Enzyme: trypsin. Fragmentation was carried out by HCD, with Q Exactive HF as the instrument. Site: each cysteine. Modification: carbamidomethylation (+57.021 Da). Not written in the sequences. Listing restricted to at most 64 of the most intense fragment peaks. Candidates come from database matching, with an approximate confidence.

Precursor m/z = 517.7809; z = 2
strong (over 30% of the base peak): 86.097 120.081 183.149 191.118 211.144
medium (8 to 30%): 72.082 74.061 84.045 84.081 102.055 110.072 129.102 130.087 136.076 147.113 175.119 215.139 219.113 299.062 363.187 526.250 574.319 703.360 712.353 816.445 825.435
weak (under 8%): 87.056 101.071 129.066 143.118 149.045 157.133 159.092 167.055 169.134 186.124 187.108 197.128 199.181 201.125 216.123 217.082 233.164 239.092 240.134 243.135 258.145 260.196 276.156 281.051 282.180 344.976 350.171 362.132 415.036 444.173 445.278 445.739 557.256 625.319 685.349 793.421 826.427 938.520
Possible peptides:
* AFIEENALK [99%]
PTMs: none
Monoisotopic mass: 1033.5444 Da
Precursor mass error: +2.7 ppm
Matched intensity: 52%
Bond coverage: 6 of 8
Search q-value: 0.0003
Neutral mass: 1033.547 Da
Assigned peaks: 147.113 y1 +K; 260.196 y2 +L; 445.278 y4 +NA; 574.319 y5 +E; 703.360 y6 +E; 816.445 y7 +I; 219.113 b2 +AF; 129.102 y1-H2O; 130.087 y1-NH3; 685.349 y6-H2O; 191.118 a2; 215.139 int IE-CO; 243.135 int IE; 444.173 int EENA; 84.045 imm. E-H2O; 84.081 imm. K-NH3; 86.097 imm. L/I; 87.056 imm. N; 102.055 imm. E; 120.081 imm. F